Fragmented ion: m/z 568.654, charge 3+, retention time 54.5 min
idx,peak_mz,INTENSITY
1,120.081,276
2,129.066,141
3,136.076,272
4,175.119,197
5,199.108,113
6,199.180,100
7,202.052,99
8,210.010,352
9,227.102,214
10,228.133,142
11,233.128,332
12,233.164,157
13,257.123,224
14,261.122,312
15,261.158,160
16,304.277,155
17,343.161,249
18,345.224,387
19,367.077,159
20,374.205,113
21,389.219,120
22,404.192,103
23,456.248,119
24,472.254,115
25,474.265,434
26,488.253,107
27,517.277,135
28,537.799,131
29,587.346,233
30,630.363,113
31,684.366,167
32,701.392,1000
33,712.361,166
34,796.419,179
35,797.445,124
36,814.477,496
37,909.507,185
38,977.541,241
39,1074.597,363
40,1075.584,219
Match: GAQFLLPYINLEGIR
Conf.: 0.99
Molecular formula: C80H126N20O21; Monoisotopic mass: 1702.9406 Da; Protein match: Thioredoxin family Trp26 protein (TGGT1_290260, A0A125YZN5); Precursor neutral mass: 1702.940 Da; Residues the ladder does not order: G1-A2, G13-I14
Assigned peaks: 120.081 imm. F; 129.066 b2; 136.076 imm. Y; 175.119 y1; 228.133 internal IN; 233.128 internal PY-CO; 233.164 internal FL-CO; 257.123 b3; 261.122 internal PY; 261.158 internal FL; 345.224 y3; 374.205 internal LPY; 389.219 internal QFL; 404.192 b4; 456.248 y4-H2O; 474.265 y4; 488.253 internal PYIN; 517.277 b5; 537.799 y9++; 587.346 y5; 630.363 b6; 684.366 y6-NH3; 701.392 y6; 797.445 y7-NH3; 814.477 y7; 977.541 y8; 1074.597 y9

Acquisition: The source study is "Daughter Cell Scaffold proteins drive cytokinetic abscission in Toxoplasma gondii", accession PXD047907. The sample was taken from Toxoplasma gondii GT1. Tachyzoite lysates immunoprecipitated with anti-HA (Protein A beads); inputs urea/trypsin digested, IPs digested with iST kit (Trypsin/LysC); nanoLC C18 90 min gradient on Q Exactive HF, DDA top20 HCD. Sample conditions: material: tachyzoites. Digestion of the proteins employed trypsin.